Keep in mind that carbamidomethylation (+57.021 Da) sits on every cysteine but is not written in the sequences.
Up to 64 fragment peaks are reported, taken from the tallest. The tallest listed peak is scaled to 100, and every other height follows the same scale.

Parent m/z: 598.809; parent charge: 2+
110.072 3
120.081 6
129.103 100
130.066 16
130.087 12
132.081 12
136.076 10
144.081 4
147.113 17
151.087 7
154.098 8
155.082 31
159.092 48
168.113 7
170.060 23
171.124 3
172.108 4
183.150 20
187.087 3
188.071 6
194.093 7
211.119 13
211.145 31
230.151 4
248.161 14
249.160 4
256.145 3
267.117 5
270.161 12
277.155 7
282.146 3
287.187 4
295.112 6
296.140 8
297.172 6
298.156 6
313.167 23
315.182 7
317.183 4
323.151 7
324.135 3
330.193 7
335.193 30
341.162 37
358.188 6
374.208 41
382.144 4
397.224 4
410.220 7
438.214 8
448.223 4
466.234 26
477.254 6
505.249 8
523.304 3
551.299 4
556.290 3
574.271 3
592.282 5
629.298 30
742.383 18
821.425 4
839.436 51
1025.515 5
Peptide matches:
- (+43.01)-KWPLYMSTK [99%]
Modifications: carbamylation on the N-terminus
Elemental formula: C56H85N13O14S
Monoisotopic mass: 1195.6060 Da
Explained intensity: 70%
Cleavages seen: 8 of 8
Taxon: Homo sapiens
Peak annotations: {"y1-H2O": 129.103, "y1-NH3": 130.087, "immonium Y": 136.076, "y1": 147.113, "immonium W": 159.092, "b1": 172.108, "internal PL-CO": 183.150, "internal PL": 211.145, "y2-H2O": 230.151, "y2": 248.161, "internal LY-CO": 249.160, "internal YM-CO": 267.117, "internal LY": 277.155, "internal YM": 295.112, "y3-H2O": 317.183, "a2": 330.193, "y3": 335.193, "b2-NH3": 341.162, "b2": 358.188, "internal PLY": 374.208, "internal YMS": 382.144, "internal WPL": 397.224, "b3-NH3": 438.214, "y4-H2O": 448.223, "y4": 466.234, "internal PLYM": 505.249, "b4-NH3": 551.299, "internal PLYMS": 592.282, "y5": 629.298, "y6": 742.383, "y7-H2O": 821.425, "y7": 839.436, "y8": 1025.515}

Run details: The sample was prepared from Homo sapiens. Experimental condition: clinical group: histologically normal; time: adult; material: monocytes; extract: basic reversed-phase peptide fractionation; method: basic reversed-phase fractionation, LTQ Orbitrap Velos; fraction: 14. The digestion used trypsin. Spectra were acquired by HCD fragmentation.